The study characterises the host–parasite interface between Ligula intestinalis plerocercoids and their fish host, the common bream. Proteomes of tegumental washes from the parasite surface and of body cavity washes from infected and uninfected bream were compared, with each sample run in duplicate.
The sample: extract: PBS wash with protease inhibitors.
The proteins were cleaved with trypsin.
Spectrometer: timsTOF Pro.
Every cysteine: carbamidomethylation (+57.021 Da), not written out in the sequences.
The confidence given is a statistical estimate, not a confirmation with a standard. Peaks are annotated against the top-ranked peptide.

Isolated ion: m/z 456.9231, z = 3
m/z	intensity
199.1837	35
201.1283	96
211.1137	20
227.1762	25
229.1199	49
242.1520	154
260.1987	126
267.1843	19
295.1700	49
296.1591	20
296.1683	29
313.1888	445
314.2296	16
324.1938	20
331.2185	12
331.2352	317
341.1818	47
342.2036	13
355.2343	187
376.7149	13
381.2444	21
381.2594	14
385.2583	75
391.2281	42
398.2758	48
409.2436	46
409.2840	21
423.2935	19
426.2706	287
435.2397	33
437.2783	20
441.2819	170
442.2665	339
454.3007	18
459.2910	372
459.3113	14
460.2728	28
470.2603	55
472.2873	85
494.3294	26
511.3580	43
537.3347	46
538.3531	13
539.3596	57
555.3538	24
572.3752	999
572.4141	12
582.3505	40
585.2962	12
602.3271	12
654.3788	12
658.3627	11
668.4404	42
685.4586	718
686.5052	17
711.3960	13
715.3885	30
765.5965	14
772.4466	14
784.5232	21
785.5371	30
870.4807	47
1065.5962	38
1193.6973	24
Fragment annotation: -
Match: no confident match